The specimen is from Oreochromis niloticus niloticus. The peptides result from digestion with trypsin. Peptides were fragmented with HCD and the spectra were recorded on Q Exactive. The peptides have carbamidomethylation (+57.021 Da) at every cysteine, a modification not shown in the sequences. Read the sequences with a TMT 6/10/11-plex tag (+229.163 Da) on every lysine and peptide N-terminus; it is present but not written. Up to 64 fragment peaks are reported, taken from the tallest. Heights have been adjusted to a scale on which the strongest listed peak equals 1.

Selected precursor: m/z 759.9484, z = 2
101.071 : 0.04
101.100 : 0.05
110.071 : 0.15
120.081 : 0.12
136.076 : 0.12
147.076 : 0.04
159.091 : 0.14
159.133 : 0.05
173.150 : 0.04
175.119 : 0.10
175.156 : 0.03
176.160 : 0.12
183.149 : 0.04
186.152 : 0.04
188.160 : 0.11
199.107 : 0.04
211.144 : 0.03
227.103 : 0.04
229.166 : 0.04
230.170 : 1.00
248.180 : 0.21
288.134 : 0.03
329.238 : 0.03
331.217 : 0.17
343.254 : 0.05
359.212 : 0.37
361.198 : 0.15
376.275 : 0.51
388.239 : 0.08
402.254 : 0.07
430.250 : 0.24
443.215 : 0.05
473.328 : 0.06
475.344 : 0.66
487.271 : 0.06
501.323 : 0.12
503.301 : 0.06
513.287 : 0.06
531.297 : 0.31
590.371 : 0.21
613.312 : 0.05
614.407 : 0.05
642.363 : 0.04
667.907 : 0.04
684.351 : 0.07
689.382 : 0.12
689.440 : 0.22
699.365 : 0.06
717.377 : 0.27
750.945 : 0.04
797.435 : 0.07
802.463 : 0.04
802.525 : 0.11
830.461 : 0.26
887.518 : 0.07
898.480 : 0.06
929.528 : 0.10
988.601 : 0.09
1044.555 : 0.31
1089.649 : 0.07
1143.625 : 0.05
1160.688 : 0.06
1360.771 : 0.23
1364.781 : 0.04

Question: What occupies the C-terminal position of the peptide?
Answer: Lysine, i.e. K.

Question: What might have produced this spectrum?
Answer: EATWIVDVK, confident

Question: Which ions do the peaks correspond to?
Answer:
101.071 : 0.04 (?)
101.100 : 0.05 (?)
110.071 : 0.15 (?)
120.081 : 0.12 (?)
136.076 : 0.12 (?)
147.076 : 0.04 (?)
159.091 : 0.14 (imm W)
159.133 : 0.05 (?)
173.150 : 0.04 (?)
175.119 : 0.10 (?)
175.156 : 0.03 (?)
176.160 : 0.12 (?)
183.149 : 0.04 (?)
186.152 : 0.04 (?)
188.160 : 0.11 (?)
199.107 : 0.04 (?)
211.144 : 0.03 (?)
227.103 : 0.04 (?)
229.166 : 0.04 (?)
230.170 : 1.00 (cleaved tag)
248.180 : 0.21 (?)
288.134 : 0.03 (int(TW))
329.238 : 0.03 (?)
331.217 : 0.17 (a1+)
343.254 : 0.05 (?)
359.212 : 0.37 (b1+)
361.198 : 0.15 (?)
376.275 : 0.51 (y1+)
388.239 : 0.08 (?)
402.254 : 0.07 (a2+)
430.250 : 0.24 (b2+)
443.215 : 0.05 (?)
473.328 : 0.06 (?)
475.344 : 0.66 (y2+)
487.271 : 0.06 (?)
501.323 : 0.12 (?)
503.301 : 0.06 (a3+)
513.287 : 0.06 (b3-H2O+)
531.297 : 0.31 (b3+)
590.371 : 0.21 (y3+)
613.312 : 0.05 (?)
614.407 : 0.05 (?)
642.363 : 0.04 (?)
667.907 : 0.04 (?)
684.351 : 0.07 (?)
689.382 : 0.12 (a4+)
689.440 : 0.22 (y4+)
699.365 : 0.06 (b4-H2O+)
717.377 : 0.27 (b4+)
750.945 : 0.04 (p-H2O++)
797.435 : 0.07 (?)
802.463 : 0.04 (a5+)
802.525 : 0.11 (y5+)
830.461 : 0.26 (b5+)
887.518 : 0.07 (?)
898.480 : 0.06 (?)
929.528 : 0.10 (b6+)
988.601 : 0.09 (y6+)
1044.555 : 0.31 (b7+)
1089.649 : 0.07 (y7+)
1143.625 : 0.05 (b8+)
1160.688 : 0.06 (y8+)
1360.771 : 0.23 (?)
1364.781 : 0.04 (?)

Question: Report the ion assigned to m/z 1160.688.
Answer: m/z 1160.688 corresponds to y8+, i.e. the last 8 residues (ATWIVDVK), charge 1+.

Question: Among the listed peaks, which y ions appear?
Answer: y1, y2, y3, y4, y5, y6, y7 and y8.

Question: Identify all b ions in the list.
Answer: b1, b2, b3, b4, b5, b6, b7 and b8.

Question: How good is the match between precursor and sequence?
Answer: The deviation from the calculated m/z of 759.9502 is -2.4 ppm.